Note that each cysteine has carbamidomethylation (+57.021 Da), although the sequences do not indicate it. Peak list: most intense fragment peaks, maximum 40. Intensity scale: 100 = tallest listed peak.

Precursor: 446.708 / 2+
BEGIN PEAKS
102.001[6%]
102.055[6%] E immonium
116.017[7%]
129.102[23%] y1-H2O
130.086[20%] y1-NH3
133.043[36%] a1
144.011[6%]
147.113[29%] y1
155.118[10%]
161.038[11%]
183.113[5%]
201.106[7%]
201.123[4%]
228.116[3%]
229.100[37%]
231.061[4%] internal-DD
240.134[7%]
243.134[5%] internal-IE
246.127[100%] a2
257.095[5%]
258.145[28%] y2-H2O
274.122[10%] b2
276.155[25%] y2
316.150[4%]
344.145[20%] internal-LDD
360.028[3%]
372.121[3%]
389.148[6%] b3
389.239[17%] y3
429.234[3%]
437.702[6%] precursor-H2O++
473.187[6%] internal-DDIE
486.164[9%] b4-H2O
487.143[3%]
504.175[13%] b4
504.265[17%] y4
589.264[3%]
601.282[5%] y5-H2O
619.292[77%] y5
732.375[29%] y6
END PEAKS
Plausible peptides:
1. CLDDIEK (confidence 0.99)
Chemical formula: C36H61N9O15S; Theoretical neutral mass: 891.4008 Da; Share of listed intensity explained: 79%; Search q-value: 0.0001

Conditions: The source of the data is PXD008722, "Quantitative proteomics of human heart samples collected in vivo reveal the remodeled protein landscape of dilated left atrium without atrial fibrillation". The biological material was derived from Homo sapiens. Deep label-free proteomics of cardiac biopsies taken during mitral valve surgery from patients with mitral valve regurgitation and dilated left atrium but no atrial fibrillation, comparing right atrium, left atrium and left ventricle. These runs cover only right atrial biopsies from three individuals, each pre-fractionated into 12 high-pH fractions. Peptides were generated by digestion with trypsin. Fragmentation was carried out by HCD, with Q Exactive as the instrument.